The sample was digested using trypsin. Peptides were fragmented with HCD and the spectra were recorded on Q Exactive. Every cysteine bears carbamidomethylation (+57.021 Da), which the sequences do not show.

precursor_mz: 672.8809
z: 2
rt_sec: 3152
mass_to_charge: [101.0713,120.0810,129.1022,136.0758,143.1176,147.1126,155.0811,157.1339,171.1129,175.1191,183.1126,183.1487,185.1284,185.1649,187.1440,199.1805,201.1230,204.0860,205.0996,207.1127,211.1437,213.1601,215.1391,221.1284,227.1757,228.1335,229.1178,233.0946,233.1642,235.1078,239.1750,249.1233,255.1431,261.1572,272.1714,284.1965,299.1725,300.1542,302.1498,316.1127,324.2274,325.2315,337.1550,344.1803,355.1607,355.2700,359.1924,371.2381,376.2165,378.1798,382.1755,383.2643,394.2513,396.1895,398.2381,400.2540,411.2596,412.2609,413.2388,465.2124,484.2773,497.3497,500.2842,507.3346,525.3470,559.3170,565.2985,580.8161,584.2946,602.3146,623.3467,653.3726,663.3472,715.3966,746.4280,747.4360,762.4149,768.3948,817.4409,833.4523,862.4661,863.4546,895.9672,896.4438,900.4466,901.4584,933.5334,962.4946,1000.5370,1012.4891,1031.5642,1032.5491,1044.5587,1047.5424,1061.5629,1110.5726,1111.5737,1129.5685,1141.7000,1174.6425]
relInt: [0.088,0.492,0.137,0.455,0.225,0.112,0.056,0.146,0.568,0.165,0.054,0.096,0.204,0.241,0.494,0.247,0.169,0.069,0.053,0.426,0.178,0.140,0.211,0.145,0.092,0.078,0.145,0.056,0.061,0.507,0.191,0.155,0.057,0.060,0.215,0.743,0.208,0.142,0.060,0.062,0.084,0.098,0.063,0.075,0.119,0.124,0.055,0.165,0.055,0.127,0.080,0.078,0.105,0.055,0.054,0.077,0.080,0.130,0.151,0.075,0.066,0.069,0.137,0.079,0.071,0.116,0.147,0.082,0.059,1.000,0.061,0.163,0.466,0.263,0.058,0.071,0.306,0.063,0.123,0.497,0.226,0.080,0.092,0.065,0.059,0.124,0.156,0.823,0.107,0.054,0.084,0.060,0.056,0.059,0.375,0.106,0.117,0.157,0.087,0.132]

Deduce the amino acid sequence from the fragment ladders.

The precursor at m/z 672.8809 with charge 2+ has a neutral mass of 1343.747 Da.

For the y series, read from the C-terminus and start from water plus a proton (19.018):
y1 175.1191: +156.1013 = R
y2 272.1714: +97.0523 = P
y3 371.2381: +99.0667 = V
y4 500.2842: +129.0461 = E
y5 663.3472: +163.0630 = Y
y6 762.4149: +99.0677 = V
y7 833.4523: +71.0374 = A
y8 962.4946: +129.0423 = E
y9 1061.5629: +99.0683 = V
y10 1174.6425: +113.0796 = L/I
Step from the final y ion to the whole peptide (MH+): 170.11 = a gap that fits A + V, or G + L/I (order open)

b series (read from the N-terminus; start 1.007, a proton):
b2 171.1129: +170.1056 = a gap that fits A + V, or G + L/I (order open)
b3 284.1965: +113.0836 = L/I
b4 383.2643: +99.0678 = V

So far the sequence reads [170.1056]LVEAVYEVPR, with masses in place of the unread parts. L stands for leucine or isoleucine, which have the same mass.

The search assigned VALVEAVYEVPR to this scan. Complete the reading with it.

170.1056 = VA (calculated 170.106)
The whole peptide comes to 1343.745 Da, against 1343.747 measured.

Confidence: 0.99
Peak assignments: immonium Y at 136.0758 | a2 at 143.1176 | b2 at 171.1129 | y1 at 175.1191 | y2-NH3 at 255.1431 | y2 at 272.1714 | b3 at 284.1965 | VEA internal at 300.1542 | a4 at 355.2700 | y3 at 371.2381 | b4 at 383.2643 | ALVE internal at 413.2388 | y4 at 500.2842 | y11++ at 623.3467 | y5 at 663.3472 | y6 at 762.4149 | y7 at 833.4523 | y8 at 962.4946 | y9 at 1061.5629 | y10 at 1174.6425